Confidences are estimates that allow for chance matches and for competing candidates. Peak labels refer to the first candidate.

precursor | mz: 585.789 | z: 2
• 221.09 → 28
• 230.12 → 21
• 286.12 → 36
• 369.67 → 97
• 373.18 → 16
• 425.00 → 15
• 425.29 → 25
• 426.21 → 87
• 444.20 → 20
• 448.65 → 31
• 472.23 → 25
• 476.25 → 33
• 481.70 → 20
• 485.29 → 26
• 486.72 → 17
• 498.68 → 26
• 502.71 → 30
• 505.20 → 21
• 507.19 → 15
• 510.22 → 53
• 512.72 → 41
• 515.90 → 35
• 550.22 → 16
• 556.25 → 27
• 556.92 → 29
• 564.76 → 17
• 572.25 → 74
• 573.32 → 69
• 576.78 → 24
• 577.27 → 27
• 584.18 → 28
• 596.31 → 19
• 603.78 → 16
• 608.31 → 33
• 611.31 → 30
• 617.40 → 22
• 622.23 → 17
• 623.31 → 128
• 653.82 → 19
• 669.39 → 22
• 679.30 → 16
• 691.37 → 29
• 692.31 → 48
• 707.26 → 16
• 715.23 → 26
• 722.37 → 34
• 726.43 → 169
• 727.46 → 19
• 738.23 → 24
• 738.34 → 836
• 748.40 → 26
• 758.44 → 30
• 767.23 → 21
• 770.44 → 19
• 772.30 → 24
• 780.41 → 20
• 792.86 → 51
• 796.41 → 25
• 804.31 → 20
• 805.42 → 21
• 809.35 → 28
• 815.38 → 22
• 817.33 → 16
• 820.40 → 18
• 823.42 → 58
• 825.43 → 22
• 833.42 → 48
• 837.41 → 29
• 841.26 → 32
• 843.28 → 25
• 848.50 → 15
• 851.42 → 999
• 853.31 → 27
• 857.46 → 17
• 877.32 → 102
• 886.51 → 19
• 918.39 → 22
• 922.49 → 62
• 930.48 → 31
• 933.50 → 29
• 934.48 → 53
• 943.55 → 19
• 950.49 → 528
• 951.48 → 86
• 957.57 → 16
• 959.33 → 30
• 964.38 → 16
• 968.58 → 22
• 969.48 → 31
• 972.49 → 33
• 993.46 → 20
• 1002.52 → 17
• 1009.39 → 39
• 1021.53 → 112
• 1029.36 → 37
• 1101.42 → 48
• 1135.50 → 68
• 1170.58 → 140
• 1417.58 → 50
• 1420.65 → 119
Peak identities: y_2 (221.09), b_5 (510.22), b_6 (623.31), b_7 (738.34), b_7 2+ (369.67), b_8 (851.42), b_8 2+ (426.21), b_9 (950.49), b_10 (1021.53), b_8-H2O (833.42), a_8 (823.42), a_9 (922.49), prec-H2O 2+ (576.78), prec-NH3 2+ (577.27), prec (1170.58)
Call: HDTVGIDLVAM, probability 98%
PTMs: none
Chemical formula: C50H83N13O17S
Monoisotopic mass: 1169.5751 Da
Backbone bonds with an ion: 6 of 10
Protein: Homoserine kinase (PDIGIT_LOCUS7886, A0A9W4UHJ0)
Observed mass: 1169.563 Da
Order not shown by the fragments: H1-G5

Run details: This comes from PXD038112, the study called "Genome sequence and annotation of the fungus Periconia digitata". The sample originates from Periconia digitata. The sample: strain: Y3 (CNCM I-4278); material: mycelium. Digestion: trypsin. Acquisition was done on timsTOF Pro.